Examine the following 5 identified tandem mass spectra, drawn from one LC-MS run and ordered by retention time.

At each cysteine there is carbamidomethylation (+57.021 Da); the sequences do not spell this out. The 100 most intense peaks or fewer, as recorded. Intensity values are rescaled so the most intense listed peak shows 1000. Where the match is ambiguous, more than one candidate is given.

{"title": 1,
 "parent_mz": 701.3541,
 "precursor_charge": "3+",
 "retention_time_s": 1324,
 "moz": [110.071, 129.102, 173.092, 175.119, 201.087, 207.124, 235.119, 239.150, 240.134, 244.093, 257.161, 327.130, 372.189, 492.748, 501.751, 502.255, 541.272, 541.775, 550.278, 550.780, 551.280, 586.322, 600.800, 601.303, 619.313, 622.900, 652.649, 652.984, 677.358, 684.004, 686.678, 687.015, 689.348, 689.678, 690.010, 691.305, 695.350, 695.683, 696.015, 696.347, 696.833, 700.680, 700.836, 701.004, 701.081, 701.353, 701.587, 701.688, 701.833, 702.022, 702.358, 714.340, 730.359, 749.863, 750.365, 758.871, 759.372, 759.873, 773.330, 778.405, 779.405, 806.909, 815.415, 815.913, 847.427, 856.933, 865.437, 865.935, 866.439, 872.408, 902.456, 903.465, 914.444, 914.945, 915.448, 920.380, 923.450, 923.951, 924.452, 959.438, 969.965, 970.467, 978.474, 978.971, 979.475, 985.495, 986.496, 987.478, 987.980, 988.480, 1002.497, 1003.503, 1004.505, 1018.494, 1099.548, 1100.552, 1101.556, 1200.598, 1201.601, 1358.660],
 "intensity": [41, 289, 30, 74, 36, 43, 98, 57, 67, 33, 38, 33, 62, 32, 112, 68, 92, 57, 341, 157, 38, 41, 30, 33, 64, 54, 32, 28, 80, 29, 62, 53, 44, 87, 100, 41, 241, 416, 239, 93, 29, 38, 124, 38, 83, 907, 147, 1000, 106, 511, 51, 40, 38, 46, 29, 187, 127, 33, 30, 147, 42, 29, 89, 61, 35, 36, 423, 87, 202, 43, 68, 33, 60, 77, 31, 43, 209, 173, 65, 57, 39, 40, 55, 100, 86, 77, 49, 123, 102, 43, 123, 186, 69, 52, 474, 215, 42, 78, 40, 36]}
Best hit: KQDTLGTSATPHSTSNSTIR
Confidence: firm
Chemical formula: C85H144N28O34
Mass error: +0.2 ppm
Ion assignments: immonium H = 110.071; int. AT = 173.092; y1+ = 175.119; int. PH-CO = 207.124; int. PH = 235.119; b2-H2O+ = 239.150; b2-NH3+ = 240.134; int. QD = 244.093; b2+ = 257.161; b3+ = 372.189; y9-H2O++ = 492.748; y9++ = 501.751; y9++ iso1 = 502.255; y10-H2O++ = 541.272; y10-H2O++ iso1 = 541.775; y10++ = 550.278; y10++ iso1 = 550.780; y10++ iso2 = 551.280; b5+ = 586.322; y11++ = 600.800; y11++ iso1 = 601.303; b12++ = 619.313; y6+ = 677.358; prec-H2O+++ = 695.350; prec-NH3+++ = 695.683; prec-NH3+++ iso1 = 696.015; prec-NH3+++ iso2 = 696.347; prec+++ = 701.353; prec+++ iso1 = 701.688; prec+++ iso2 = 702.022; prec+++ iso3 = 702.358; y14++ = 730.359; y15-H2O++ = 749.863; y15-H2O++ iso1 = 750.365; y15++ = 758.871; y15++ iso1 = 759.372; y15++ iso2 = 759.873; y7+ = 778.405; y7+ iso1 = 779.405; y16++ = 815.415; y16++ iso1 = 815.913; y8-H2O+ = 847.427; y17-H2O++ = 856.933; y8+ = 865.437; y8+ iso1 = 866.439; b9+ = 902.456; b9+ iso1 = 903.465; y18-H2O++ = 914.444; y18-NH3++ = 914.945; y18-NH3++ iso1 = 915.448; y18++ = 923.450; y18++ iso1 = 923.951; y18++ iso2 = 924.452; y19-H2O++ = 978.474; y19-NH3++ = 978.971; y19-NH3++ iso1 = 979.475; b10-H2O+ = 985.495; b10-H2O+ iso1 = 986.496; y19++ = 987.478; y19++ iso1 = 987.980; y19++ iso2 = 988.480; y9+ = 1002.497; b10+ = 1003.503; b10+ iso1 = 1004.505; y10+ = 1099.548; y10+ iso1 = 1100.552; y10+ iso2 = 1101.556; y11+ = 1200.598; y11+ iso1 = 1201.601; y13+ = 1358.660

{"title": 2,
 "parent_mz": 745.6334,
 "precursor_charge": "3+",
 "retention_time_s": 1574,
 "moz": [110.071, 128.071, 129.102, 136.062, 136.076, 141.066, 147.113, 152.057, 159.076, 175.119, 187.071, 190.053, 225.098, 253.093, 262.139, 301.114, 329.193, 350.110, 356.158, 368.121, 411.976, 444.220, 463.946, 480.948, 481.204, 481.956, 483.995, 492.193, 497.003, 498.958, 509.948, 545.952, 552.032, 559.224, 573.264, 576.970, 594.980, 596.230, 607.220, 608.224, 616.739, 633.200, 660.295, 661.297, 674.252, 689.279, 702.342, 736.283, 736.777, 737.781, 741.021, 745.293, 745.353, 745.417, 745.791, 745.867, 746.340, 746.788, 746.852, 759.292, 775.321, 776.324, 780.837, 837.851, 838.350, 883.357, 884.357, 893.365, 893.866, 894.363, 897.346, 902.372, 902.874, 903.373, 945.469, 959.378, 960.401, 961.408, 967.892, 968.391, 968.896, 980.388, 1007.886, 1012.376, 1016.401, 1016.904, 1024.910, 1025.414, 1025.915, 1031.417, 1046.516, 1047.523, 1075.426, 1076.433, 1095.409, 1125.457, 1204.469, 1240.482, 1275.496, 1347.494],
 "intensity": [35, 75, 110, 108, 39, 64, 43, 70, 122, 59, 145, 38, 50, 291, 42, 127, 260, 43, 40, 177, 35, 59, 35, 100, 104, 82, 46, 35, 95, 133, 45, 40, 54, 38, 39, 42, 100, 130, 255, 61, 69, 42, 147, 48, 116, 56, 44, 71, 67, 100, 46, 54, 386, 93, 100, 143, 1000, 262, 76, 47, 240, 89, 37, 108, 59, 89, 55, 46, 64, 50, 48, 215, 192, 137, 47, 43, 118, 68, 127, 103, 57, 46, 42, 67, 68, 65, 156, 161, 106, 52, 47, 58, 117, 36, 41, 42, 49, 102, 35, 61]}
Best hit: GENMEDRAQEDGQDSEDGPR
Confidence: firm
Chemical formula: C84H131N29O41S
Mass error: +0.3 ppm
Ion assignments: a2+ = 159.076; y1+ = 175.119; b2+ = 187.071; b3+ = 301.114; y3+ = 329.193; y4+ = 444.220; y5+ = 573.264; y6+ = 660.295; y6+ iso1 = 661.297; y7+ = 775.321; y7+ iso1 = 776.324; y15++ = 837.851; y15++ iso1 = 838.350; y16-H2O++ = 893.365; y16-NH3++ = 893.866; y16-NH3++ iso1 = 894.363; y16++ = 902.372; y16++ iso1 = 902.874; y16++ iso2 = 903.373; y17-NH3++ = 959.378; y9+ = 960.401; y9+ iso1 = 961.408; y17++ = 967.892; y17++ iso1 = 968.391; y17++ iso2 = 968.896; y18-NH3++ = 1016.401; y18-NH3++ iso1 = 1016.904; y18++ = 1024.910; y18++ iso1 = 1025.414; y18++ iso2 = 1025.915; b9+ = 1031.417; y10+ = 1075.426; y10+ iso1 = 1076.433; y11+ = 1204.469; b11+ = 1275.496

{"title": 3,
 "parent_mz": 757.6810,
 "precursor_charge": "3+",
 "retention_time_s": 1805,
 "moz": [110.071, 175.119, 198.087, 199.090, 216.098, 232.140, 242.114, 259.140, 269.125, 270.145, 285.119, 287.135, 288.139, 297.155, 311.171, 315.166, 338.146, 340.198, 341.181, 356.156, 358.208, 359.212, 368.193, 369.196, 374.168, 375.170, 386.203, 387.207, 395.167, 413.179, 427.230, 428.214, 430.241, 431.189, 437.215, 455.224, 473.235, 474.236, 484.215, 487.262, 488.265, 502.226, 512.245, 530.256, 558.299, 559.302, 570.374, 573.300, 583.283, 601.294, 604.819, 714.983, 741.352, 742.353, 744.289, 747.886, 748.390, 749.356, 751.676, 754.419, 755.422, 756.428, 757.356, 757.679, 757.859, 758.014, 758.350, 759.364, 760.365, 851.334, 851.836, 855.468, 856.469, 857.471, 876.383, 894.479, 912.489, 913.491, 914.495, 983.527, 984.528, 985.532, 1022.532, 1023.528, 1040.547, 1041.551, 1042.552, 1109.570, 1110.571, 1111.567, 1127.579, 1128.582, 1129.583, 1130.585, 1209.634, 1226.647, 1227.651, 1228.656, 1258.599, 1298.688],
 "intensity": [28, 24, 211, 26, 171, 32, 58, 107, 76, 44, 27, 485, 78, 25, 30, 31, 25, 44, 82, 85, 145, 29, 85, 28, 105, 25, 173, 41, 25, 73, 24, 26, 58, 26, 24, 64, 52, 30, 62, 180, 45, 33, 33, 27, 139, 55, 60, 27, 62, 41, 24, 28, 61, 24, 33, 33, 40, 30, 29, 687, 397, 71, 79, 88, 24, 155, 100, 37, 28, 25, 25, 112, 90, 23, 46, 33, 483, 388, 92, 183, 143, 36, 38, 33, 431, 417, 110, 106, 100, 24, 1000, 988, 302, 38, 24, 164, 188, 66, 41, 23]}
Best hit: EREAENFHEDDDVDVRPAK
Confidence: good
Chemical formula: C94H143N29O37
Mass error: +0.5 ppm
Ion assignments: immonium H = 110.071; b2-NH3+ = 269.125; b6-H2O++ = 356.156; y5+ = 570.374; b12++ = 744.289; prec-H2O+++ = 751.676; prec+++ = 757.679; prec+++ iso1 = 758.014; prec+++ iso2 = 758.350; b14++ = 851.334; b14++ iso1 = 851.836; b7+ = 876.383; y11+ = 1258.599

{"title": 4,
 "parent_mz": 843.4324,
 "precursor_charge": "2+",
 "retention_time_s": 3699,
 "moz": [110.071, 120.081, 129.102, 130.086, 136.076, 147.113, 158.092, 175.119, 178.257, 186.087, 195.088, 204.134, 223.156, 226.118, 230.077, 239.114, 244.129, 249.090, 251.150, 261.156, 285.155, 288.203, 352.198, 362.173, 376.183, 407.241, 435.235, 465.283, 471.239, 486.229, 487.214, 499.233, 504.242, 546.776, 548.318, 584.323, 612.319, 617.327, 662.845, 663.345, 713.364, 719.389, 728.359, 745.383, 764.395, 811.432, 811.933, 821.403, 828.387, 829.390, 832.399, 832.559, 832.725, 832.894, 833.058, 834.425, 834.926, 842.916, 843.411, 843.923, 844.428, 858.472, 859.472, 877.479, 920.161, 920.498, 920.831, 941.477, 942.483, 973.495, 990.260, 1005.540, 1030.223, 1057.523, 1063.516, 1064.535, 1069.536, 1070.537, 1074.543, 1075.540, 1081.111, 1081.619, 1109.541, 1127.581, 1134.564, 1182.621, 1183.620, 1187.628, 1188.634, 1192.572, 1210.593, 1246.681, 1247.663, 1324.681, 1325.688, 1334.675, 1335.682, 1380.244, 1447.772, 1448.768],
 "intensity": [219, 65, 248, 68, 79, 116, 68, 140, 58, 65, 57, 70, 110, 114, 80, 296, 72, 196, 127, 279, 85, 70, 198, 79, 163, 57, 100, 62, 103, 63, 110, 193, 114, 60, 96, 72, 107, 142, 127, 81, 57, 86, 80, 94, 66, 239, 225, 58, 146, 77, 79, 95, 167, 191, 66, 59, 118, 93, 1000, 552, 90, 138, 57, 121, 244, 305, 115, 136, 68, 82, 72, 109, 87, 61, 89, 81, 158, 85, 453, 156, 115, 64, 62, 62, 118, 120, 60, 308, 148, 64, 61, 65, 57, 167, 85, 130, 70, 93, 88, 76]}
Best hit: TM[Oxidation]LHLTDIQLQDNK
Confidence: firm
Chemical formula: C71H120N20O25S
Mass error: +2.9 ppm
Ion assignments: immonium H = 110.071; y1-H2O+ = 129.102; y1-NH3+ = 130.086; y1+ = 147.113; int. LH-CO = 223.156; int. DN = 230.077; y2-NH3+ = 244.129; b2+ = 249.090; int. LH = 251.150; y2+ = 261.156; int. HLT = 352.198; b3+ = 362.173; y3+ = 376.183; b4-CH4SO+ = 435.235; int. LHLT = 465.283; b8++ = 471.239; y4-H2O+ = 486.229; y4-NH3+ = 487.214; b4+ = 499.233; y4+ = 504.242; b5-CH4SO+ = 548.318; a5+ = 584.323; b5+ = 612.319; y5+ = 617.327; y11++ = 662.845; y11++ iso1 = 663.345; b6+ = 713.364; y12++ = 719.389; y6-NH3+ = 728.359; y6+ = 745.383; b7-CH4SO+ = 764.395; prec-CH4SO++ = 811.432; prec-CH4SO++ iso1 = 811.933; b7+ = 828.387; b7+ iso1 = 829.390; prec-H2O++ = 834.425; prec-H2O++ iso1 = 834.926; y7+ = 858.472; y7+ iso1 = 859.472; b8-CH4SO+ = 877.479; b8+ = 941.477; b8+ iso1 = 942.483; y8+ = 973.495; b9-CH4SO+ = 1005.540; y9-NH3+ = 1057.523; b9+ = 1069.536; b9+ iso1 = 1070.537; y9+ = 1074.543; y9+ iso1 = 1075.540; b10+ = 1182.621; b10+ iso1 = 1183.620; y10+ = 1187.628; y10+ iso1 = 1188.634; b11-CH4SO+ = 1246.681; y11+ = 1324.681; y11+ iso1 = 1325.688

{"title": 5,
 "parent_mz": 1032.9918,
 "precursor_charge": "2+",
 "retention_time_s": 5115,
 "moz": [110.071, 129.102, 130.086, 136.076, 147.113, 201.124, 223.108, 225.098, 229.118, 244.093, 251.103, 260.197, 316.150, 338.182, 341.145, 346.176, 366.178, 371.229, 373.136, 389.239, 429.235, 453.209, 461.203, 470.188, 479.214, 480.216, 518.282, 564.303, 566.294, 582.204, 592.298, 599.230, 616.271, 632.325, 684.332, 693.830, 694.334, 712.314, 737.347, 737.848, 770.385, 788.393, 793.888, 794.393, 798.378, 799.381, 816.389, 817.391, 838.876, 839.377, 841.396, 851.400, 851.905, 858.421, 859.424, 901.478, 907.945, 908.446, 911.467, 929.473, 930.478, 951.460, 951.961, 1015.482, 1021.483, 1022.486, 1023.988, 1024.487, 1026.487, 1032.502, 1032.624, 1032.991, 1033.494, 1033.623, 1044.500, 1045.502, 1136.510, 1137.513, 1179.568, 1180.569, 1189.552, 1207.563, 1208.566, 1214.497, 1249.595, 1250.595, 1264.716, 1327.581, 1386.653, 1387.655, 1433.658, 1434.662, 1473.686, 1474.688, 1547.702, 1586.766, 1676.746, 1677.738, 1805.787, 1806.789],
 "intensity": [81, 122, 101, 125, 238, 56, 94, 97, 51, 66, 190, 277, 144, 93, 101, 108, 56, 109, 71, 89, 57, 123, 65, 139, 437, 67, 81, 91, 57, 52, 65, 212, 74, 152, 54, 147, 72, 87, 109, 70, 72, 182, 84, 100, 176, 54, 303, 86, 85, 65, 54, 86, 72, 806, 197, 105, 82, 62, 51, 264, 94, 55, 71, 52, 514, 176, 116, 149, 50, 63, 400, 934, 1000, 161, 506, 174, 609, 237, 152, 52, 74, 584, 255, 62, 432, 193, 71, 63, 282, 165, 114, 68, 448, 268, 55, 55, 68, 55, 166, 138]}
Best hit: YSLDISHIDYPENEEIK
Confidence: firm
Chemical formula: C92H137N21O33
Mass error: +0.1 ppm
Ion assignments: immonium H = 110.071; y1-H2O+ = 129.102; y1-NH3+ = 130.086; immonium Y = 136.076; y1+ = 147.113; int. SL = 201.124; a2+ = 223.108; int. SH = 225.098; int. LD = 229.118; int. EN = 244.093; b2+ = 251.103; y2+ = 260.197; int. SLD = 316.150; int. ISH = 338.182; int. PEN = 341.145; b3-H2O+ = 346.176; int. HID = 366.178; y3-H2O+ = 371.229; int. ENE = 373.136; y3+ = 389.239; int. SLDI = 429.235; int. DISH = 453.209; b4-H2O+ = 461.203; int. PENE = 470.188; b4+ = 479.214; b4+ iso1 = 480.216; y4+ = 518.282; a5+ = 564.303; b5+ = 592.298; int. PENEE = 599.230; y5+ = 632.325; y11++ = 693.830; y11++ iso1 = 694.334; int. PENEEI = 712.314; y12++ = 737.347; y12++ iso1 = 737.848; a7+ = 788.393; y13++ = 793.888; y13++ iso1 = 794.393; b7-H2O+ = 798.378; b7-H2O+ iso1 = 799.381; b7+ = 816.389; b7+ iso1 = 817.391; b14++ = 838.876; b14++ iso1 = 839.377; y7-NH3+ = 841.396; y14++ = 851.400; y14++ iso1 = 851.905; y7+ = 858.421; y7+ iso1 = 859.424; a8+ = 901.478; y15++ = 907.945; y15++ iso1 = 908.446; b8-H2O+ = 911.467; b8+ = 929.473; b8+ iso1 = 930.478; y16++ = 951.460; y16++ iso1 = 951.961; y8+ = 1021.483; y8+ iso1 = 1022.486; prec-H2O++ = 1023.988; prec-H2O++ iso1 = 1024.487; b9-H2O+ = 1026.487; prec++ = 1032.991; prec++ iso1 = 1033.494; b9+ = 1044.500; b9+ iso1 = 1045.502; y9+ = 1136.510; y9+ iso1 = 1137.513; a10+ = 1179.568; a10+ iso1 = 1180.569; b10-H2O+ = 1189.552; b10+ = 1207.563; b10+ iso1 = 1208.566; y10+ = 1249.595; y10+ iso1 = 1250.595; y11+ = 1386.653; y11+ iso1 = 1387.655; b12+ = 1433.658; b12+ iso1 = 1434.662; y12+ = 1473.686; y12+ iso1 = 1474.688; b13+ = 1547.702; y13+ = 1586.766; b14+ = 1676.746; b14+ iso1 = 1677.738; b15+ = 1805.787; b15+ iso1 = 1806.789

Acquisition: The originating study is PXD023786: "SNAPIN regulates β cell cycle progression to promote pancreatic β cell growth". This sample is of Mus musculus origin. The study asks how SNAPIN promotes pancreatic beta cell growth. Flag-tagged SNAPIN or an empty vector was expressed in mouse Min6 beta cells and immunoprecipitated with Flag beads in triplicate, and the bound proteins were identified by LC-MS/MS to find SNAPIN-interacting proteins. Sample details: strain: Min6; material: pancreatic beta cell line cells; treatment: anti-Flag pull-down; extract: Flag immunoprecipitation eluate. The sample was digested using trypsin. Run on Orbitrap Fusion Lumos, fragmented with HCD.